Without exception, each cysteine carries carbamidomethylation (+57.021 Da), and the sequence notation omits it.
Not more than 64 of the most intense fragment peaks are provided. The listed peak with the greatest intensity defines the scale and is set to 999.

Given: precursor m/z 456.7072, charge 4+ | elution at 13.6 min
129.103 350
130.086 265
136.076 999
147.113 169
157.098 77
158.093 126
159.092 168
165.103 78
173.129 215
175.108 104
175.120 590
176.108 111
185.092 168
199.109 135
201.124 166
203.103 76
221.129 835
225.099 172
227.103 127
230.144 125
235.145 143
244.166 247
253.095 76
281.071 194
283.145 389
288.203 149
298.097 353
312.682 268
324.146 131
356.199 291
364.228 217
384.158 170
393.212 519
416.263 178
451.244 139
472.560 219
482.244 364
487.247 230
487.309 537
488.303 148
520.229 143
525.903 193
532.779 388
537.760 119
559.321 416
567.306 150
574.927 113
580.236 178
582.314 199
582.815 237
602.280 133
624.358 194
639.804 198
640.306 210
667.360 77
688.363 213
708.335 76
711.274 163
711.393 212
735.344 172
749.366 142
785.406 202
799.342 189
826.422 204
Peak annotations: y1-NH3 (158.093), immonium W (159.092), y1 (175.120), a2 (221.129), y2 (288.203), y5²⁺ (312.682), y6²⁺ (356.199), y3 (416.263), y11³⁺ (472.560), y8²⁺ (482.244), y12³⁺ (525.903), y9-H2O²⁺ (537.760), y13³⁺ (574.927), y5 (624.358), y10²⁺ (639.804), y10²⁺+i (640.306), y11²⁺ (708.335), y6 (711.393), y7 (826.422)
Possible peptides: {"TFCHWEHDSHAQLR": "confident, 99%"}
Mass error: +2.1 ppm | Backbone bonds with an ion: 11 of 13 | Protein: Neuropilin-1 (Nrp1, P97333) | Position in protein: 659-672 | Neutral mass: 1822.800 Da | Order not shown by the fragments: W5-E6, H10-A11

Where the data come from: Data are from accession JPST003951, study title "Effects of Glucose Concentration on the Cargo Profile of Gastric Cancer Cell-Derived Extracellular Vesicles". Organism(s): Mus musculus. Sample details: strain: GAN-KP gastric cancer cells; material: extracellular vesicles from conditioned medium. Protease: trypsin. The mass spectrometer was Q Exactive.